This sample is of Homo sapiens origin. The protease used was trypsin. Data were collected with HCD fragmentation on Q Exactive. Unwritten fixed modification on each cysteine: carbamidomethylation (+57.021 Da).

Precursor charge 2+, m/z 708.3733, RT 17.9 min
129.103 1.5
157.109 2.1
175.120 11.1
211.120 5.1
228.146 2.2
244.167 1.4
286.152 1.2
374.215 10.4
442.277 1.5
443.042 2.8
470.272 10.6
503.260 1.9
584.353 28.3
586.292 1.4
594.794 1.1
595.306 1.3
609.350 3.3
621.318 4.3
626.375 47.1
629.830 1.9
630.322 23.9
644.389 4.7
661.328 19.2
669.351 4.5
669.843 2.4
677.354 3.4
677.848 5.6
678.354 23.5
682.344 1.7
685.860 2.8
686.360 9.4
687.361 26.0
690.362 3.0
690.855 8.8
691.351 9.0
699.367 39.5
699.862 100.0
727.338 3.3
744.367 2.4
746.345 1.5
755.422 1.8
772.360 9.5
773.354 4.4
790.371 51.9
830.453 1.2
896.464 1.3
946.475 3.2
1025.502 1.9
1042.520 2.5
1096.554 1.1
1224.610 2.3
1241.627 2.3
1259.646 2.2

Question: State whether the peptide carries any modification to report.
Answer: Yes, this peptide has deamidation on Q6.

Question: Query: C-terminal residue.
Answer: R (arginine).

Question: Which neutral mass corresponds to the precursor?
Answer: Take the m/z, subtract 1.00728, multiply what remains by 2, and you get 1414.732 Da.

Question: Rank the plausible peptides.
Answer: ARLERQ(+0.98)GTEAQR, 99%

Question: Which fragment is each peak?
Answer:
175.12	y1
374.22	y3
503.26	y4
661.33	y6
790.37	y7
946.48	y8
228.15	b2
470.27	b4
626.38	b5
755.42	b6
1042.52	b9
1241.63	b11
621.32	b11++
157.11	y1-H2O
286.15	y2-NH3
586.29	y5-H2O
772.36	y7-H2O
773.35	y7-NH3
211.12	b2-NH3
609.35	b5-NH3
896.46	b8-NH3
1025.50	b9-NH3
1096.55	b10-NH3
1224.61	b11-NH3
442.28	a4
699.37	precursor-H2O++
699.86	precursor-NH3++